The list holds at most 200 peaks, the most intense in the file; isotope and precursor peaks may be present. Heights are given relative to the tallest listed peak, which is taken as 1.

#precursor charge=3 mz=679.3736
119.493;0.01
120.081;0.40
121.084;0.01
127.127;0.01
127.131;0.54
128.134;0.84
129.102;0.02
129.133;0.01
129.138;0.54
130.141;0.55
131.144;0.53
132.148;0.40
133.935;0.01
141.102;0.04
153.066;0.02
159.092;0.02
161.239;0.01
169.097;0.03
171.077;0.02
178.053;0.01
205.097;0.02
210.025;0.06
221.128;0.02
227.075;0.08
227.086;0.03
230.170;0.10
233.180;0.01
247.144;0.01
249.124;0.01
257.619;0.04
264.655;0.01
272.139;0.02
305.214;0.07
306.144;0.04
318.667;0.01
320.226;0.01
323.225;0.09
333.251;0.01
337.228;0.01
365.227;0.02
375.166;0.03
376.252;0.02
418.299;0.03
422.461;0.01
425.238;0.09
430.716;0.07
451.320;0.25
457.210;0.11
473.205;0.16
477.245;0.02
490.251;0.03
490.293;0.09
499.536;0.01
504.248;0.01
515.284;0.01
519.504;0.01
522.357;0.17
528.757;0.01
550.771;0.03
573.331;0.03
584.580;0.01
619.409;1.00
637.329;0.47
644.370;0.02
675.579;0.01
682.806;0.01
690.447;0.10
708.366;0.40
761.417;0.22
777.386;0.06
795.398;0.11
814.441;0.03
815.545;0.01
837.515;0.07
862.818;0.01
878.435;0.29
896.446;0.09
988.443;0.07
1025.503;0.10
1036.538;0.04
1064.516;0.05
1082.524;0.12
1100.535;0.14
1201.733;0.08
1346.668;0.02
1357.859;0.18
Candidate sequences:
#1 [+304.2071]-ANM[+15.9949]ASTFGVFAPAK[+304.2071] (firm, 99%)
Modified residues: a TMTpro tag on the N-terminus, oxidation on M3 and a TMTpro tag on K14; Calculated mass: 2035.1058 Da
Peak identities: F immonium (120.08); F immonium M+1 (121.08); tag reporter (127.13); tag reporter (127.13); tag reporter (128.13); tag reporter (129.13); tag reporter (129.14); tag reporter (130.14); tag reporter (131.14); tag reporter (132.15); internal AP-CO (141.10); internal AP (169.10); internal FG (205.10); internal TF-CO (221.13); internal VF (247.14); internal TF (249.12); cleaved tag (305.21); internal TFG (306.14); b1 (376.25); y1 (451.32); b2 (490.29); y2 (522.36); b3-CH4SO (573.33); y3 (619.41); b3 (637.33); b4-CH4SO (644.37); y4 (690.45); b4 (708.37); b5-H2O (777.39); b5 (795.40); y5 (837.52); b6-H2O (878.44); b6 (896.45); b7-H2O (1025.50); b8-CH4SO (1036.54); b8-H2O (1082.52); b8 (1100.54); b10 (1346.67)

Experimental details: The proteins were cleaved with trypsin. Data were collected on Orbitrap Exploris 480. Note that fragments of known charge are reported as if singly charged.